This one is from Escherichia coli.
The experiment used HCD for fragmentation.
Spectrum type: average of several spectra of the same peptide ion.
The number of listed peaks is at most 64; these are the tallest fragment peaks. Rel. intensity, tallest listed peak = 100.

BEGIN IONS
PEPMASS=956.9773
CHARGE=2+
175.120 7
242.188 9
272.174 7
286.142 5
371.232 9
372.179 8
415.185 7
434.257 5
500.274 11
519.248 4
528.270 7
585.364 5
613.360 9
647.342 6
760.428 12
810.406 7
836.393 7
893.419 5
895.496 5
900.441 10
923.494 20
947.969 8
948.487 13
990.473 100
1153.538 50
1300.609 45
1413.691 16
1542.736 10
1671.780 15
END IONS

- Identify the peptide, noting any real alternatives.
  {"IKEELFYPSNEEKMR": "99%"}

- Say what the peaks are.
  [(175.120, "y1"), (434.257, "y3"), (893.419, "y7"), (990.473, "y8"), (1153.538, "y9"), (1300.609, "y10"), (1413.691, "y11"), (1542.736, "y12"), (1671.780, "y13"), (836.393, "y13^2"), (900.441, "y14^2"), (242.188, "b2"), (371.232, "b3"), (500.274, "b4"), (613.360, "b5"), (760.428, "b6"), (923.494, "b7"), (585.364, "a5"), (895.496, "a7"), (372.179, "int EEL"), (519.248, "int EELF")]

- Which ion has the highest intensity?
  That's y8 at m/z 990.473, in other words the last 8 residues (PSNEEKMR), charge 1+.

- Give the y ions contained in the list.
  y1, y3, y7, y8, y9, y10, y11, y12, y13 and y14.